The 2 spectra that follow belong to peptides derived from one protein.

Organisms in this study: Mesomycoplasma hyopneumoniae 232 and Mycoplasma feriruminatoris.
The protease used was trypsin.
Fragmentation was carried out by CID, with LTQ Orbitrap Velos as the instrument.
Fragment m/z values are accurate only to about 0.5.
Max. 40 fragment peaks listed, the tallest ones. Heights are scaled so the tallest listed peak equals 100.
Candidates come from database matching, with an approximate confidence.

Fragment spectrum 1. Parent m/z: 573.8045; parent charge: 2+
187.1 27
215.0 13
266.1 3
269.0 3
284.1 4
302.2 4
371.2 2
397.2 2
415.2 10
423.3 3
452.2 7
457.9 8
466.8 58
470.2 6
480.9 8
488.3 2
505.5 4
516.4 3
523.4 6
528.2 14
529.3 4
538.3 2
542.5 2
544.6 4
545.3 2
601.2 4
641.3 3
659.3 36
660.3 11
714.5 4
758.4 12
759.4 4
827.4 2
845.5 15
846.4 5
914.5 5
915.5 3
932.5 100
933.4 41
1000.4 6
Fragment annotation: y3 +MHK 415.2; y4 +I 528.2; y5 +M 659.3; y6 +V 758.4; y7 +S 845.5; y7^2 423.3; y8 +S 932.5; y8^2 466.8; y9^2 +I 523.4; b2 +TI 215.0; b3 +S 302.2; b5 +SV 488.3; b9 1000.4; y2-H2O 266.1; y3-H2O 397.2; y5-H2O 641.3; y7-H2O 827.4; y8-H2O 914.5; b4-H2O 371.2; b5-H2O 470.2; b6-H2O 601.2; b7-H2O 714.5; a2 187.1; y4 13C 529.3; y5 13C 660.3; y6 13C 759.4; y8 13C 933.4
ID: TISSVMIMHK
Probability: 0.99

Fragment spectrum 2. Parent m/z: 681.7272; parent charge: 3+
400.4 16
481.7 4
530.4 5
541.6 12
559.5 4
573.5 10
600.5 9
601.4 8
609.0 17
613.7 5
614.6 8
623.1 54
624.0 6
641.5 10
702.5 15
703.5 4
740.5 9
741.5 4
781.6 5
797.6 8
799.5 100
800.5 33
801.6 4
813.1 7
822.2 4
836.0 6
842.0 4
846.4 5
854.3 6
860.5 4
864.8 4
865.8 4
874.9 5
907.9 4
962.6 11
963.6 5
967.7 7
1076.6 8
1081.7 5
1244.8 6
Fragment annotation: y4 530.4; y5 +A 601.4; y6 +T 702.5; y7 +P 799.5; y7^2 400.4; y8 +Y 962.6; y9 +N 1076.6; b6 641.5; b7 +V 740.5; b8 +G 797.6; b10 +GL 967.7; b11 +N 1081.7; b11^2 541.6; b12 +Y 1244.8; b12^2 623.1; b16^2 822.2; b16-H2O^2 813.1; y6 13C 703.5; b7 13C 741.5; y7 13C 800.5; y8 13C 963.6
ID: KKVDAVVGGLNYPTAEILR
Probability: 0.99

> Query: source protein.
Phosphate acetyltransferase (pta, Q600E9, Mesomycoplasma hyopneumoniae).

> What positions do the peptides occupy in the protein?
KKVDAVVGGLNYPTAEILR (109-127), TISSVMIMHK (141-150).

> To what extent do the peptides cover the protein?
They cover 9% of the protein, 29 of its 317 residues.